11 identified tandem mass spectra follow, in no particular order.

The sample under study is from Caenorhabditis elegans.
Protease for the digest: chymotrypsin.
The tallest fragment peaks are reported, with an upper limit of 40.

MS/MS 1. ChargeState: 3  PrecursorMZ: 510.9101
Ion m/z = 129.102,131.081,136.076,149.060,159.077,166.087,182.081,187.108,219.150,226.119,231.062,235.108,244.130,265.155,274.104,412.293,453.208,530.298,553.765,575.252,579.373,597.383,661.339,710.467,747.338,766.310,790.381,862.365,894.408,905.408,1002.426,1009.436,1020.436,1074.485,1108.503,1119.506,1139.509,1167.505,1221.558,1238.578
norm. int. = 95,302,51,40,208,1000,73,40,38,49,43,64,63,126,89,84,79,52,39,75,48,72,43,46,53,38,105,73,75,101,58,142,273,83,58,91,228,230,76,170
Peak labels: 166.087 -> y1 +F, 265.155 -> y2 +V, 159.077 -> b2 +SA, 274.104 -> b3 +D, 530.298 -> b5 +KK, 661.339 -> b6 +M, 790.381 -> b7 +E, 905.408 -> b8 +D, 453.208 -> b8^2, 1020.436 -> b9 +D, 1167.505 -> b10 +F, 1002.426 -> b9-H2O, 575.252 -> b10-H2O^2, 131.081 -> a2, 1139.509 -> a10, 231.062 -> internal DD, 244.130 -> internal DK
Interpretation: SADKKMEDDFVVF, 0.99
Formula: C68H103N15O23S
Error: +0.8 ppm
Organism: Caenorhabditis elegans

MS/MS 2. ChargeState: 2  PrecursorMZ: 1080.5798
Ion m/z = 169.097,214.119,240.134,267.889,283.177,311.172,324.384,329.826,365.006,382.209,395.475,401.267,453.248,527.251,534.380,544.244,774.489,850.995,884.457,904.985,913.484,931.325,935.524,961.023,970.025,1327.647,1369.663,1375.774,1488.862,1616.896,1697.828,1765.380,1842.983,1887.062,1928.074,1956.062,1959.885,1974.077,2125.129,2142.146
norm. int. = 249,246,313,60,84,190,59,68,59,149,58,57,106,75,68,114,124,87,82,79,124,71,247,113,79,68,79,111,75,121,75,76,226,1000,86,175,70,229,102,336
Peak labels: 774.489 -> y6, 1375.774 -> y12, 1488.862 -> y13 +I, 1616.896 -> y14 +Q, 1887.062 -> y16 +NR, 544.244 -> b5, 884.457 -> b8 +QIV, 1842.983 -> b17, 1956.062 -> b18 +L, 935.524 -> y16-NH3^2, 1369.663 -> b13-NH3, 913.484 -> b17-NH3^2, 970.025 -> b18-NH3^2, 1928.074 -> a18
Interpretation: SADNRQIVSGSRDKSIKLW, 0.90
Formula: C92H154N30O30
Error: +0.2 ppm
Organism: Caenorhabditis elegans

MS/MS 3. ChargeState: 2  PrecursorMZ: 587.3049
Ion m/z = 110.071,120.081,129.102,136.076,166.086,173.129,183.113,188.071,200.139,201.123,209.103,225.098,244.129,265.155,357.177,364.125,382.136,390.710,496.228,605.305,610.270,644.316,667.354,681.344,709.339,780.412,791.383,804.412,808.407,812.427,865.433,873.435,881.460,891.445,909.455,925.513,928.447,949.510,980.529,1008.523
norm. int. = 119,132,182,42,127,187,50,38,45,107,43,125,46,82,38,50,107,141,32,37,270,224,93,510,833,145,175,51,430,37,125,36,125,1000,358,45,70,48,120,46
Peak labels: 166.086 -> y1 +F, 265.155 -> y2 +V, 949.510 -> y8, 225.098 -> b2 +SH, 496.228 -> b4 +DR, 610.270 -> b5 +N, 709.339 -> b6 +V, 808.407 -> b7 +V, 909.455 -> b8 +T, 1008.523 -> b9 +V, 791.383 -> b7-NH3, 891.445 -> b8-H2O, 681.344 -> a6, 780.412 -> a7, 881.460 -> a8, 980.529 -> a9, 173.129 -> internal VT-CO, 183.113 -> internal VT-H2O, 201.123 -> internal VT, 110.071 -> imm. H, 120.081 -> imm. F
Interpretation: SHDRNVVTVF, 0.99
Formula: C51H80N16O16
Error: +1.2 ppm
Organism: Caenorhabditis elegans

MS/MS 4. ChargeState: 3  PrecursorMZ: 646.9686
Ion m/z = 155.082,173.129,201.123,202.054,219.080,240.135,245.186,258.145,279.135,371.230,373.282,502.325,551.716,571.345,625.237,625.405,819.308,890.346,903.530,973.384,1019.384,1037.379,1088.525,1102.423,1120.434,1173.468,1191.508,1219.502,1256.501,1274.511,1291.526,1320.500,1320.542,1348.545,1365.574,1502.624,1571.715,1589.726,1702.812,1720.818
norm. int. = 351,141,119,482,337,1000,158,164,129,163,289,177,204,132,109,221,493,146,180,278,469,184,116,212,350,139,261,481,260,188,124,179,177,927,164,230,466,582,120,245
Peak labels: 245.186 -> y2 +LL, 373.282 -> y3 +K, 502.325 -> y4 +E, 1720.818 -> y16, 219.080 -> b2 +AM[+15.9949], 1037.379 -> b10, 1702.812 -> y16-H2O, 155.082 -> b2-CH4SO, 973.384 -> b10-CH4SO, 1173.468 -> b12-CH4SO, 1274.511 -> b13-CH4SO, 1320.500 -> b13-H2O, 1502.624 -> b15-CH4SO
Interpretation: AM[+15.9949]GSAC[+57.0215]RDGDAETVEKLL, 0.90
Formula: C77H131N23O31S2
Error: +0.9 ppm
Organism: Caenorhabditis elegans

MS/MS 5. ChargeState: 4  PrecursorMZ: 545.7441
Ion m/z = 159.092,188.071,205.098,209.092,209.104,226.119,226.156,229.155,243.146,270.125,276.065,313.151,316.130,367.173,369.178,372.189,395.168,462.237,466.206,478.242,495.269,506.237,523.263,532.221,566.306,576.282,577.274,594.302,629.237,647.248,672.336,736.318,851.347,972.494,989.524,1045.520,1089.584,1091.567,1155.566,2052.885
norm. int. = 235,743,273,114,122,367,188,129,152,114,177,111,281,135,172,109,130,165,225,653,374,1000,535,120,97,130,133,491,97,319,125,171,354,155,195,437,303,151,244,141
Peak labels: 205.098 -> y1 +W, 462.237 -> y3 +KE, 576.282 -> y4 +N, 736.318 -> y5 +C[+57.0215], 851.347 -> y6 +D, 523.263 -> b5, 594.302 -> b6 +A, 316.130 -> y2-H2O, 629.237 -> y9-NH3^2, 369.178 -> b4-NH3, 506.237 -> b5-NH3, 577.274 -> b6-NH3, 989.524 -> b10-CH4SO, 495.269 -> a5, 566.306 -> a6, 372.189 -> internal NKE, 395.168 -> internal GEAH, 532.221 -> internal C[+57.0215]NKE, 159.092 -> imm. W
Interpretation: KGEAHAPKSM[+15.9949]FEDC[+57.0215]NKEW, 0.90
Formula: C93H138N26O31S2
Error: +0.5 ppm
Organism: Caenorhabditis elegans

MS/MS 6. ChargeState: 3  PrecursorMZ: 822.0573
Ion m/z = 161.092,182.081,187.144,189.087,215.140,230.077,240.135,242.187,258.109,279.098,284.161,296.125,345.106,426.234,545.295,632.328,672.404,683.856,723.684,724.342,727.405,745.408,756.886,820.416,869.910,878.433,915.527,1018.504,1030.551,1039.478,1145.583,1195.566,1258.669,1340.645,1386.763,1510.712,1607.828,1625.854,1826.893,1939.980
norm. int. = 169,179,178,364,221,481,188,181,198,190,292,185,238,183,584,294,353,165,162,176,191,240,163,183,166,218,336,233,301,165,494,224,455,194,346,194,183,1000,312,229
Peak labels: 182.081 -> y1 +Y, 296.125 -> y2 +N, 189.087 -> b2 +TS, 545.295 -> b5 +LKD, 632.328 -> b6 +S, 745.408 -> b7 +I, 1018.504 -> b10 +TGD, 1340.645 -> b13 +NAH, 878.433 -> b17^2, 1826.893 -> b18 +A, 1939.980 -> b19 +L, 279.098 -> y2-NH3, 284.161 -> b3-H2O, 727.405 -> b7-H2O, 869.910 -> b17-NH3^2, 161.092 -> a2, 258.109 -> internal GEA
Interpretation: TSLKDSITGDNAHKTGEALNDNY, 0.99
Formula: C102H162N30O41
Error: -0.5 ppm
Organism: Caenorhabditis elegans

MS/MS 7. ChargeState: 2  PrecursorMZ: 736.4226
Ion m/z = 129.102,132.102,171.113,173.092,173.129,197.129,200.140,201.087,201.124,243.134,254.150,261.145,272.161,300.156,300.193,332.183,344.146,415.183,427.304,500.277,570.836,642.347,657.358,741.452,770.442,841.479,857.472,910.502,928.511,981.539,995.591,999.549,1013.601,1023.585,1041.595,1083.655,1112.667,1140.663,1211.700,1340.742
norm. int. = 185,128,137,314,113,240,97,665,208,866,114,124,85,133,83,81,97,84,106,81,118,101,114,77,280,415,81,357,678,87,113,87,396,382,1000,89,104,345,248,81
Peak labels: 132.102 -> y1 +L, 261.145 -> y2 +E, 332.183 -> y3 +A, 200.140 -> b2 +AK, 427.304 -> b4 +KV, 657.358 -> b6 +DD, 770.442 -> b7 +L, 841.479 -> b8 +A, 928.511 -> b9 +S, 1041.595 -> b10 +L, 1140.663 -> b11 +V, 570.836 -> b11^2, 1211.700 -> b12 +A, 1340.742 -> b13 +E, 243.134 -> y2-H2O, 910.502 -> b9-H2O, 1023.585 -> b10-H2O, 1013.601 -> a10, 1112.667 -> a11, 171.113 -> internal VA, 173.092 -> internal AE-CO, 173.129 -> internal SL-CO, 201.087 -> internal AE, 201.124 -> internal SL, 254.150 -> internal LAS-H2O, 272.161 -> internal LAS, 300.156 -> internal DLA, 300.193 -> internal SLV, 344.146 -> internal DDL, 415.183 -> internal DDLA
Interpretation: AKKVDDLASLVAEL, 0.99
Formula: C65H114N16O22
Error: +0.9 ppm
Organism: Caenorhabditis elegans

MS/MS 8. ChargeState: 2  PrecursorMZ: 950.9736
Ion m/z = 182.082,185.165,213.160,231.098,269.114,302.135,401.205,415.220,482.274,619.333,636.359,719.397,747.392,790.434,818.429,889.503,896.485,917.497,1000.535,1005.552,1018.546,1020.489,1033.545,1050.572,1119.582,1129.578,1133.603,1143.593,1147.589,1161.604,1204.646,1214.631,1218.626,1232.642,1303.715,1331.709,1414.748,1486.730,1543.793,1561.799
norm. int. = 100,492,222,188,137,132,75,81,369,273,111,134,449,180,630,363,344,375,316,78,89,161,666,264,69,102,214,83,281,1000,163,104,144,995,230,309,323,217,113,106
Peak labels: 182.082 -> y1 +Y, 269.114 -> y2 +S, 1486.730 -> y13, 213.160 -> b2 +VI, 415.220 -> b4 +SD, 896.485 -> b8, 1033.545 -> b9 +H, 1161.604 -> b10 +Q, 1232.642 -> b11 +A, 1331.709 -> b12 +V, 1561.799 -> b14 +TE, 1143.593 -> b10-H2O, 1214.631 -> b11-H2O, 1414.748 -> b13-H2O, 1543.793 -> b14-H2O, 185.165 -> a2, 1005.552 -> a9, 1133.603 -> a10, 1204.646 -> a11, 1303.715 -> a12, 231.098 -> internal TE, 302.135 -> internal TEA, 401.205 -> internal AVTE, 482.274 -> internal DPRI, 619.333 -> internal PRIDH, 747.392 -> internal PRIDHQ
Interpretation: VISDPRIDHQAVTEASY, 0.99
Formula: C82H129N23O29
Error: -0.0 ppm
Organism: Caenorhabditis elegans

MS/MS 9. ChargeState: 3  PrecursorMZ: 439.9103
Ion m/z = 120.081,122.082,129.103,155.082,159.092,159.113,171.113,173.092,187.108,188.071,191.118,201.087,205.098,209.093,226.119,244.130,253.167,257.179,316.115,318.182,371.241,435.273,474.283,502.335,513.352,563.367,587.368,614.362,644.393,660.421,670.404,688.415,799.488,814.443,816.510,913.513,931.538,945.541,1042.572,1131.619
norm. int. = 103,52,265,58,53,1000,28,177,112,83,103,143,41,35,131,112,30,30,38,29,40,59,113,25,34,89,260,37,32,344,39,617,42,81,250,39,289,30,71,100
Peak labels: 205.098 -> y1 +W, 318.182 -> y2 +L, 474.283 -> y3 +R, 587.368 -> y4 +I, 688.415 -> y5 +T, 816.510 -> y6 +K, 931.538 -> y7 +D, 1131.619 -> y9 +AE, 187.108 -> b2 +SV, 670.404 -> y5-H2O, 799.488 -> y6-NH3, 1042.572 -> y8-H2O, 159.113 -> a2, 171.113 -> internal VA, 173.092 -> internal AE-CO, 201.087 -> internal AE, 244.130 -> internal DK, 316.115 -> internal AED, 371.241 -> internal TIR, 159.092 -> imm. W
Interpretation: SVAEDKTIRLW, 0.99
Formula: C59H96N16O18
Error: +0.2 ppm
Organism: Caenorhabditis elegans

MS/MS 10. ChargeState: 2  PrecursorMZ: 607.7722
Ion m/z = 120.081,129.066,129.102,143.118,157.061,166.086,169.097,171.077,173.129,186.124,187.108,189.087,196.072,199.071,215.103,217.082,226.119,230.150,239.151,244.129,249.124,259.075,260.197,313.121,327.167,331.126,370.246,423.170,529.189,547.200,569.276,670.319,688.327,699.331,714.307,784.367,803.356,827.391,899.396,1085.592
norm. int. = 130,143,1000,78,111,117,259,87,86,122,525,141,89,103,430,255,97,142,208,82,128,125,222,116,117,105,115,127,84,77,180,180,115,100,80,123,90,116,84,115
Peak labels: 166.086 -> y1 +F, 313.121 -> y2 +M[+15.9949], 569.276 -> y4 +KQ, 670.319 -> y5 +T, 784.367 -> y6 +N, 899.396 -> y7 +D, 215.103 -> b2 +VD, 249.124 -> y2-CH4SO, 423.170 -> y3-H2O, 187.108 -> a2, 331.126 -> internal TDN, 120.081 -> imm. F
Interpretation: VDTDNTKQM[+15.9949]F, 0.99
Formula: C50H79N13O20S
Error: +1.1 ppm
Organism: Caenorhabditis elegans

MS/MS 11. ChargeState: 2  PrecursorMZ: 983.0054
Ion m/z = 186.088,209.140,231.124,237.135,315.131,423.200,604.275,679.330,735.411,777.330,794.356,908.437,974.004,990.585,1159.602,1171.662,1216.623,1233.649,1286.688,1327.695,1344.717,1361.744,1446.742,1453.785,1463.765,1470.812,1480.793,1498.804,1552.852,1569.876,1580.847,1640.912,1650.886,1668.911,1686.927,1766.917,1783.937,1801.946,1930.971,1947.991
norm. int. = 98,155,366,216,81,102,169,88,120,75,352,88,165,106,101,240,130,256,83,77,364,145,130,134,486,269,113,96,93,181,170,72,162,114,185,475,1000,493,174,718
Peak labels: 604.275 -> y5, 1171.662 -> y10, 1286.688 -> y11 +D, 1650.886 -> y14 +AHR, 186.088 -> b2 +NA, 315.131 -> b3 +E, 679.330 -> b6 +AHR, 794.356 -> b7 +D, 1233.649 -> b11, 1361.744 -> b12 +K, 1498.804 -> b13 +H, 1668.911 -> b15 +VA, 1783.937 -> b16 +D, 777.330 -> b7-NH3, 1159.602 -> b10-NH3, 1216.623 -> b11-NH3, 1344.717 -> b12-NH3, 1480.793 -> b13-H2O, 1580.847 -> b14-NH3, 1766.917 -> b16-NH3, 1470.812 -> a13, 1640.912 -> a15, 974.004 -> parent-H2O^2, 209.140 -> internal HV-CO, 237.135 -> internal HV, 423.200 -> internal HVAD
Interpretation: NAEAHRDRILGKHVADY, 0.99
Formula: C84H133N29O26
Error: -0.7 ppm
Organism: Caenorhabditis elegans